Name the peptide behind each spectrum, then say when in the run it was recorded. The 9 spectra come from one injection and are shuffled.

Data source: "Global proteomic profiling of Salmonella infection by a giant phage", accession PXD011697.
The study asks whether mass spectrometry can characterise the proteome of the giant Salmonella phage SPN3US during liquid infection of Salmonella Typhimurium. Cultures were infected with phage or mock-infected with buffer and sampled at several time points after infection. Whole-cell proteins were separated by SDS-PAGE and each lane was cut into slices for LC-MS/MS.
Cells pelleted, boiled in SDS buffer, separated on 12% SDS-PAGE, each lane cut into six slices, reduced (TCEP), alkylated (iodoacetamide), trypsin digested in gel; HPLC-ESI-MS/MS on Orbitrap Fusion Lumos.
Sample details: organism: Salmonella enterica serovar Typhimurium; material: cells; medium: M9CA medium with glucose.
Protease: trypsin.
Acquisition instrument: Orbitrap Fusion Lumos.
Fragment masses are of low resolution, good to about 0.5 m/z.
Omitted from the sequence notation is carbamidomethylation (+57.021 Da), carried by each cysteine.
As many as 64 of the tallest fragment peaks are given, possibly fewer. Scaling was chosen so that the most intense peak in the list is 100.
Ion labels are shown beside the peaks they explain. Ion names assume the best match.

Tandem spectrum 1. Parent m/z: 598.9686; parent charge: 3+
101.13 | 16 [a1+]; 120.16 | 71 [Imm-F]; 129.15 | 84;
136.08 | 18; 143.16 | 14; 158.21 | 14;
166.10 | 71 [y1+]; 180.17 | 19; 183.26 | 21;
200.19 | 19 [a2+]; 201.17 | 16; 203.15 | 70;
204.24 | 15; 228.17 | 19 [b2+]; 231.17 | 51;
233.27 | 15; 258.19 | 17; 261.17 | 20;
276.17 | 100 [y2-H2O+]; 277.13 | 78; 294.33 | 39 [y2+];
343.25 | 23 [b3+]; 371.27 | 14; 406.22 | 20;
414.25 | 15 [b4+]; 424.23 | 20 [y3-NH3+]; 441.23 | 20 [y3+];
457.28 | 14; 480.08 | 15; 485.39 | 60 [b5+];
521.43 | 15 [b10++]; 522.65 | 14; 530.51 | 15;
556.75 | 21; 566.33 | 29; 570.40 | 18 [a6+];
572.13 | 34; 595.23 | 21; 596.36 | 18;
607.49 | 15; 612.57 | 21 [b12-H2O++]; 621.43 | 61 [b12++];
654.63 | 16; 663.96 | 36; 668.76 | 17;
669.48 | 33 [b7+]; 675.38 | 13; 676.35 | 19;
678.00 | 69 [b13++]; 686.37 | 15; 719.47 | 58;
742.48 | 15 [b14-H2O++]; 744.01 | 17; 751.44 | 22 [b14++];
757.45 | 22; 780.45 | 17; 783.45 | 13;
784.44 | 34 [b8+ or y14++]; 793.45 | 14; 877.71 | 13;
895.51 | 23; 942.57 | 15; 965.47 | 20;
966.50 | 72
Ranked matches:
1) KVDAALADKEAELM(+15.99)QF [99%]
Eluted at 64.8 min

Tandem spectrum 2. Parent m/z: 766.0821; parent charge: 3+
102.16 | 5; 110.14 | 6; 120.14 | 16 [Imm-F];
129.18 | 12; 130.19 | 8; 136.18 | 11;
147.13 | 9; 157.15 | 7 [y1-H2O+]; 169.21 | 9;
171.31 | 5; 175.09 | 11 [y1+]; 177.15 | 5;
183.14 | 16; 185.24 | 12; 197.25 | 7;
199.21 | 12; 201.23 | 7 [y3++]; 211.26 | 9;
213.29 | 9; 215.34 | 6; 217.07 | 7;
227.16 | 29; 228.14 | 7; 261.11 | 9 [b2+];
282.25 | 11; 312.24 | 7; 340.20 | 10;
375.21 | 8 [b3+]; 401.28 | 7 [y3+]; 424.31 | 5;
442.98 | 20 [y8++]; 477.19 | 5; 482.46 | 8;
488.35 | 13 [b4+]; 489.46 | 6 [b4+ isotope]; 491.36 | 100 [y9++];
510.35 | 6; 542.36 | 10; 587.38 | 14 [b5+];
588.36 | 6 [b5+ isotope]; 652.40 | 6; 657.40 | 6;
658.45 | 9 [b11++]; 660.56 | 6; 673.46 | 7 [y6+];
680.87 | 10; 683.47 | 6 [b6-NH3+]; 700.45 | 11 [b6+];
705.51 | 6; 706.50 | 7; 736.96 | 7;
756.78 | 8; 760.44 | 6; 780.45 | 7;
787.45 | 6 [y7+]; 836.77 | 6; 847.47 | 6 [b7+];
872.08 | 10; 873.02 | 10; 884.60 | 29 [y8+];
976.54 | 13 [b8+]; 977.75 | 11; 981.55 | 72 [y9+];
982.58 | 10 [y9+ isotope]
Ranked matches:
1) M(+15.99)LNIVLFEPEIPPNTGNIIR [99%]
Eluted at 96.7 min

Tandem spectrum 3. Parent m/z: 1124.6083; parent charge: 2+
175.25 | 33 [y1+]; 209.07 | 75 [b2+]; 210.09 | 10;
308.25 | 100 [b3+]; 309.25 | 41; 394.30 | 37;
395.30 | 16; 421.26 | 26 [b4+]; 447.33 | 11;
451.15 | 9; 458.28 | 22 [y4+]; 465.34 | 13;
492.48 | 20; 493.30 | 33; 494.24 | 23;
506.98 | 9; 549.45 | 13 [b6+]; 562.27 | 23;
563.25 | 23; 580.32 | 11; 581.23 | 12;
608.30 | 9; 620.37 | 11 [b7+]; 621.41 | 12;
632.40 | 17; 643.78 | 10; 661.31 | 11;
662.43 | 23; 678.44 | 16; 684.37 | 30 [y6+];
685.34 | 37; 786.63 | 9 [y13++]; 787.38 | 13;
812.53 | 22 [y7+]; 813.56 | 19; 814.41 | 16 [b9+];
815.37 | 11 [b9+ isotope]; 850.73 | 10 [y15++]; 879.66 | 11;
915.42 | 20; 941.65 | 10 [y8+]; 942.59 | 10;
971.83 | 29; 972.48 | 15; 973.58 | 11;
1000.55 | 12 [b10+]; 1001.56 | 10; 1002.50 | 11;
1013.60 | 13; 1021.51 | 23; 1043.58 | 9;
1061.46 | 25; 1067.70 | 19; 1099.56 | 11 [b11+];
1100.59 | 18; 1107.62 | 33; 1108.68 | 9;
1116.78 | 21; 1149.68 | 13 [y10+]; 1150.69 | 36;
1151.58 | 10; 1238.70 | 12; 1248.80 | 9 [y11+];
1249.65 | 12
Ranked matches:
1) AHVIAGAGHWVHAEKPEAVLR [99%]
Eluted at 54.3 min

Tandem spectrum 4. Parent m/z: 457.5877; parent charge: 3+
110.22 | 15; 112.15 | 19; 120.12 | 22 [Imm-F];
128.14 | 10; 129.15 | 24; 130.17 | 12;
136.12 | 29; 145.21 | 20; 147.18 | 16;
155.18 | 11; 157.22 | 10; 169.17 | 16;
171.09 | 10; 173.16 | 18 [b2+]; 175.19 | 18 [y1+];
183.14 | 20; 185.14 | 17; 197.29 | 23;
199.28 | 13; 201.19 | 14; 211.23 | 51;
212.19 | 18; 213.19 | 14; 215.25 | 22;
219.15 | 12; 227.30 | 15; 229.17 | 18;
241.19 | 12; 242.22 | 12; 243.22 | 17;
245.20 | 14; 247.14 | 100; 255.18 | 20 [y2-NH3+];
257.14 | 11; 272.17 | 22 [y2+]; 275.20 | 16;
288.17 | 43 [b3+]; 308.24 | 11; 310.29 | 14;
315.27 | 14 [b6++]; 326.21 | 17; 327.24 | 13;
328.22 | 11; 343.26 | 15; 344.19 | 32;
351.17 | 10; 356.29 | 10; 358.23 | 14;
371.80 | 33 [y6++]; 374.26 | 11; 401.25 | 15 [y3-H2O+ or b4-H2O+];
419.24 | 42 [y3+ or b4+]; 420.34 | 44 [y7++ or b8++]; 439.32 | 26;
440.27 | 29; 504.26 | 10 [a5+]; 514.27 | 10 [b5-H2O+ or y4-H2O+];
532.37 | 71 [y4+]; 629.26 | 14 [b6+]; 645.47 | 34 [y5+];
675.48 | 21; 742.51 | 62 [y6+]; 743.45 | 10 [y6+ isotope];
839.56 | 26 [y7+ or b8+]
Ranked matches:
1) TADMIPPLLFPR [99%]
Eluted at 84.8 min

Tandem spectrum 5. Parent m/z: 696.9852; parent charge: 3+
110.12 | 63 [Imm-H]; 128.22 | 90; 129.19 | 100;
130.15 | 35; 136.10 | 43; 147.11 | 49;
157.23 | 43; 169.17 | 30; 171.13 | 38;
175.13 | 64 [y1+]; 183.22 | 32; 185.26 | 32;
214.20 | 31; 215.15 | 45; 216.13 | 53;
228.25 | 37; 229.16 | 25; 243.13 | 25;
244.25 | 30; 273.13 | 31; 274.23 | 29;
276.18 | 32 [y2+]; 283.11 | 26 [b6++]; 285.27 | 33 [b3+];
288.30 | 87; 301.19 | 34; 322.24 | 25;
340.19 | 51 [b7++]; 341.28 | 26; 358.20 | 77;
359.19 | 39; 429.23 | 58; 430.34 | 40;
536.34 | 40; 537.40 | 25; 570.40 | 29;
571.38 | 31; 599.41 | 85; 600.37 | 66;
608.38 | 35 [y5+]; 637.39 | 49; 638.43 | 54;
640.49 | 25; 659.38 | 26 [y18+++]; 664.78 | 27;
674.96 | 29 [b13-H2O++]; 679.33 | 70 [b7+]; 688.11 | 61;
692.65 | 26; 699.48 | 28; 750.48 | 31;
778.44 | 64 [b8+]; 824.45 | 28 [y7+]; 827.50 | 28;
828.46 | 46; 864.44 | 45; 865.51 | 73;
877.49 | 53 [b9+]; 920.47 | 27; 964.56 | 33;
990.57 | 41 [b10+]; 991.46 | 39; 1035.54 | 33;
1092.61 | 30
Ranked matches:
1) NAVAHADVVLDCTDNM(+15.99)ATR [99%]
Eluted at 51.8 min

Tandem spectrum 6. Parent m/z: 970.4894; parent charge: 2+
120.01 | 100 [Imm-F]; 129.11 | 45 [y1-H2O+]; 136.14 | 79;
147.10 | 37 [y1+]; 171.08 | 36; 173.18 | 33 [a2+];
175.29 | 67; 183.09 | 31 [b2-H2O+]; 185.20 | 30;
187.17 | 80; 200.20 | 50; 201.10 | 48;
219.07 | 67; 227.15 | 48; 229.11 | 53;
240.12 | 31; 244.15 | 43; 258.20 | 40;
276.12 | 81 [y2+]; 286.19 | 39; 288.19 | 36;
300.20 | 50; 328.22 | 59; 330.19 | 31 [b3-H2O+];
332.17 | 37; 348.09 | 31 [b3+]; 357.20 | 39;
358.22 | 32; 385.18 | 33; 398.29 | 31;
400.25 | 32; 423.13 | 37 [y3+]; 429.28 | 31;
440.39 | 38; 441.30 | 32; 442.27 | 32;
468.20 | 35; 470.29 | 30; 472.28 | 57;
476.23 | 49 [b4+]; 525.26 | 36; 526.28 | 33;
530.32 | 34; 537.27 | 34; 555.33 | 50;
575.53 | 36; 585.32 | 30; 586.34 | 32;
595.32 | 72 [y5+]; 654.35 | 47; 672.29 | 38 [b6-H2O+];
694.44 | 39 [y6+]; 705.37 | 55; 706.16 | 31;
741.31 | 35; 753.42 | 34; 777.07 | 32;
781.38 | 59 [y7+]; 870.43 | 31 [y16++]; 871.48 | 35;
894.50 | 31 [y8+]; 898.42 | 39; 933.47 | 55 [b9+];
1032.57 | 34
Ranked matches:
1) VTFQVDADGLLSVTAM(+15.99)EK [99%]
Eluted at 132.0 min

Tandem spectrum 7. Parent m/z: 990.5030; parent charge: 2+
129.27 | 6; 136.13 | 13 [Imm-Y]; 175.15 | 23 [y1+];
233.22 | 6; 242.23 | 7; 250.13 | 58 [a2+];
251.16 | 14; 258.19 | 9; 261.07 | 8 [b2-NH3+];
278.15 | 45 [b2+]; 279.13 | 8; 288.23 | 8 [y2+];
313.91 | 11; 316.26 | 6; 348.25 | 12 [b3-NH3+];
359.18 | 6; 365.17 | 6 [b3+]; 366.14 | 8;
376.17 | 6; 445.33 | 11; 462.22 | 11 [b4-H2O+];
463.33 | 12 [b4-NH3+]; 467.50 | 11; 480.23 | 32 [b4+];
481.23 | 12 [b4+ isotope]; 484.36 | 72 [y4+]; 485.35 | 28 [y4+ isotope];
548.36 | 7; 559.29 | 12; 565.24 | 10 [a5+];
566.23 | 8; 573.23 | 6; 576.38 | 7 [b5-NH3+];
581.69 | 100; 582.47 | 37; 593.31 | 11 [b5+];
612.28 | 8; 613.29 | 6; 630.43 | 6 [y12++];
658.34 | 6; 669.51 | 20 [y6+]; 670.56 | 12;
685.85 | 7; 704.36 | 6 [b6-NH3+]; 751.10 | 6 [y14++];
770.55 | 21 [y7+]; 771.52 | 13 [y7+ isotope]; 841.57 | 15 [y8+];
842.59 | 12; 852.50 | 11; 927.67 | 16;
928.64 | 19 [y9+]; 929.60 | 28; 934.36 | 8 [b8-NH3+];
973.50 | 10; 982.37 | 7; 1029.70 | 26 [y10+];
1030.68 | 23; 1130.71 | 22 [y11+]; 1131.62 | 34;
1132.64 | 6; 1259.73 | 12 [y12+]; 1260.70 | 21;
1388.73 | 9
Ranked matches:
1) NYSDLQETTSATGKPVLR [99%]
Eluted at 50.0 min

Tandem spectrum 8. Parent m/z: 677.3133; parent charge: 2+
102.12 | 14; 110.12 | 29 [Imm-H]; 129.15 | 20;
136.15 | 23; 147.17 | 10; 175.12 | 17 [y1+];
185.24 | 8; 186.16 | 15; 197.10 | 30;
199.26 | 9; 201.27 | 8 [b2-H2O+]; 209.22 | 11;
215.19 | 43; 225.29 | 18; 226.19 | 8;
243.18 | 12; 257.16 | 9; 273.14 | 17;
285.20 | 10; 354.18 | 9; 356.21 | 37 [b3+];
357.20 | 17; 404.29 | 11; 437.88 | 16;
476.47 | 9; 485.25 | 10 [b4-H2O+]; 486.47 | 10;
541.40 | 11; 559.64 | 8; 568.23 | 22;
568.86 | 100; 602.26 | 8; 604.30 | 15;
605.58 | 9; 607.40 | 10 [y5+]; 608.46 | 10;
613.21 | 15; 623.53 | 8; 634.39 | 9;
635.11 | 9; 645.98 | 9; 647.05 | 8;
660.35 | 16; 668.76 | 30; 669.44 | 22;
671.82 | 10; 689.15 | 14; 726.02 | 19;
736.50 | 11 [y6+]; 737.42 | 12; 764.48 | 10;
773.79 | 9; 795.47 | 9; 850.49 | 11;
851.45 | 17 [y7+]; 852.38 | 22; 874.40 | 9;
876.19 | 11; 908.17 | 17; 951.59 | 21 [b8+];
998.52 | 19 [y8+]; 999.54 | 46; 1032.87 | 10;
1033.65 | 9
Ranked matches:
1) FAHFDEGFVER [99%]
Eluted at 58.5 min

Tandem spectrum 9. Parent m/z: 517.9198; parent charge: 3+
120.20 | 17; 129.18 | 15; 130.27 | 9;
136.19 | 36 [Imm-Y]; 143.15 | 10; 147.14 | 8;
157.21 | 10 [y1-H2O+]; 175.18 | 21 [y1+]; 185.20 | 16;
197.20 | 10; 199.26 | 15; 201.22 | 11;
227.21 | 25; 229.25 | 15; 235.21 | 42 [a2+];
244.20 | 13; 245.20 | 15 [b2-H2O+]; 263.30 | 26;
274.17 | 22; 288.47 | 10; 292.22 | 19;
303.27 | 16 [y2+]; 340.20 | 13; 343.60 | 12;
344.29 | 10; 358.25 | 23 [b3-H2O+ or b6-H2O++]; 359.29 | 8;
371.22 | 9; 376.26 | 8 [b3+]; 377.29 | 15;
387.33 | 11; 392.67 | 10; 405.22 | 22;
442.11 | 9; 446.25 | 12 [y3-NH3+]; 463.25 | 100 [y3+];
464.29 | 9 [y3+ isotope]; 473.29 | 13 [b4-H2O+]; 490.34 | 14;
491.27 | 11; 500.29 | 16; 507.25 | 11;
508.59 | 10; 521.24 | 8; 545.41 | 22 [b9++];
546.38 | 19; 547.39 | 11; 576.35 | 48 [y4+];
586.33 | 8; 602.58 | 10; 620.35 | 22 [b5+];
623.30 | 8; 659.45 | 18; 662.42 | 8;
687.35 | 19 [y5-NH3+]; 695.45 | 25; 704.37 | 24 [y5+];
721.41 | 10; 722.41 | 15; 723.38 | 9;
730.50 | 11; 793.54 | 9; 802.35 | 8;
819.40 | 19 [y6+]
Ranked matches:
1) YVIDELDQICQR [99%]
Eluted at 69.7 min